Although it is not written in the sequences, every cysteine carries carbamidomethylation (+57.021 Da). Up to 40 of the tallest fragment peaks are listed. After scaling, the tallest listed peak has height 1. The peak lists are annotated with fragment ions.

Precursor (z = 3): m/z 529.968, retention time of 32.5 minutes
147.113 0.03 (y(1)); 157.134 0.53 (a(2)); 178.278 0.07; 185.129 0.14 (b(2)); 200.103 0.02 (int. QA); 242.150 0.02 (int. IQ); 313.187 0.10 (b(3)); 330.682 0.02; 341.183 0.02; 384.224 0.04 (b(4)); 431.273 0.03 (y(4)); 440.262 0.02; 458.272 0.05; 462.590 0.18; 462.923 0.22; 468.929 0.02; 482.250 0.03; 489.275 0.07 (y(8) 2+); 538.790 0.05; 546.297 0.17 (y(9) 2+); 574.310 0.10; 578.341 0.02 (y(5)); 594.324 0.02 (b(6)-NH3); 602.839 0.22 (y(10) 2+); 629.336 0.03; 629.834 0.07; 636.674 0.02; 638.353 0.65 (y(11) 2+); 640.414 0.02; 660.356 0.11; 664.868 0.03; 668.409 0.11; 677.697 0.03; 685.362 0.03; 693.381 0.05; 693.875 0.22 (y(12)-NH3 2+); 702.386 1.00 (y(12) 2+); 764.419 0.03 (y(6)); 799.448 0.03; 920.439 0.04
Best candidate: AIQALNGRWFAGRK 0.99
Elemental formula: C72H114N24O17; Matched intensity: 71%; Bonds covered: 9 of 13; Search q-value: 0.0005; Taxon: Homo sapiens; Observed mass: 1586.882 Da; Order not fixed by the main ion series: A1-I2, G7-R8, A11-R13

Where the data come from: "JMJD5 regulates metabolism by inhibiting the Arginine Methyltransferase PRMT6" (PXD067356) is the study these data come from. The study's record names Homo sapiens and Mus musculus. The sample: genotype: JMJD5 wild type. Digestion of the proteins employed trypsin. Spectra were acquired by HCD fragmentation; the instrument was Orbitrap Fusion Lumos.